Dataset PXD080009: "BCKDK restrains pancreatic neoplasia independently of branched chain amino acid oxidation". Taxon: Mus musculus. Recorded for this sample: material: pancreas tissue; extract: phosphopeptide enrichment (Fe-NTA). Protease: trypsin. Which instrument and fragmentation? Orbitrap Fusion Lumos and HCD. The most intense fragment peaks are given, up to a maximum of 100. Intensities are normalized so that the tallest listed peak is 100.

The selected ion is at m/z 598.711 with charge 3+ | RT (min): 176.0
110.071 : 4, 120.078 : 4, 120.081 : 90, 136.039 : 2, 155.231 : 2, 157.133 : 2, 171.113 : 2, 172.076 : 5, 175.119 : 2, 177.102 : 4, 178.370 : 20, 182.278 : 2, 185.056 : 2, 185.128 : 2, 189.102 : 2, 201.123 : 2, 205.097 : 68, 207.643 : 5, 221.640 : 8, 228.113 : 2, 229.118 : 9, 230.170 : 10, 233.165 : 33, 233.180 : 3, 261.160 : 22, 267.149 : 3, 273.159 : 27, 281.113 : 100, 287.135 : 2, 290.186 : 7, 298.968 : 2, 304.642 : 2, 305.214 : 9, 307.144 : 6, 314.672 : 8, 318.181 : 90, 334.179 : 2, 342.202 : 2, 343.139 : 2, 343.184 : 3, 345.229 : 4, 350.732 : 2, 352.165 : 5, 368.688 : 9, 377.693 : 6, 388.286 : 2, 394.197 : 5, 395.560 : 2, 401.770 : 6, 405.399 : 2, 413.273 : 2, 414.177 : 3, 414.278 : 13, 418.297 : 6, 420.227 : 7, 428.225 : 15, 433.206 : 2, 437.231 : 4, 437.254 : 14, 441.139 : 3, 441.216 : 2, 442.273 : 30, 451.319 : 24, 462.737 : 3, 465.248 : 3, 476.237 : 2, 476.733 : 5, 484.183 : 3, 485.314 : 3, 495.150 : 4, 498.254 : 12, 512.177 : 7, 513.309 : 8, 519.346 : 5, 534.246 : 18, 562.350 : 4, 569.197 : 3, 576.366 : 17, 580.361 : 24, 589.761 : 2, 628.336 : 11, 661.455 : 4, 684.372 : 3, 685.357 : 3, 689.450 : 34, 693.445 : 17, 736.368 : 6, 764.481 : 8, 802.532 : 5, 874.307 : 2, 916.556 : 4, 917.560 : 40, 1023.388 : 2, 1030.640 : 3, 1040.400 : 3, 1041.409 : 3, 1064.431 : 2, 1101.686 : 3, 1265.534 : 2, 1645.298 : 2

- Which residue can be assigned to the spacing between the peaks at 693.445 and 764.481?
  The interval measures 71.036 and matches alanine (A), residue mass 71.037.

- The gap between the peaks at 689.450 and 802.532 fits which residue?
  Here the gap is 113.082, a match for leucine or isoleucine (L/I) with its residue mass of 113.084.

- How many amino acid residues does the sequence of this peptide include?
  Residues: 11.

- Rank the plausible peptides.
  [+304.2071]-LTGLLDLALEK[+304.2071] (confidence 99%)

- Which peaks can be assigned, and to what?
  305.214 [whole tag], 418.297 [b1], 451.319 [y1], 519.346 [b2], 562.350 [y2-H2O], 576.366 [b3], 580.361 [y2], 661.455 [a4], 689.450 [b4], 693.445 [y3], 764.481 [y4], 802.532 [b5], 917.560 [b6], 1030.640 [b7], 1101.686 [b8]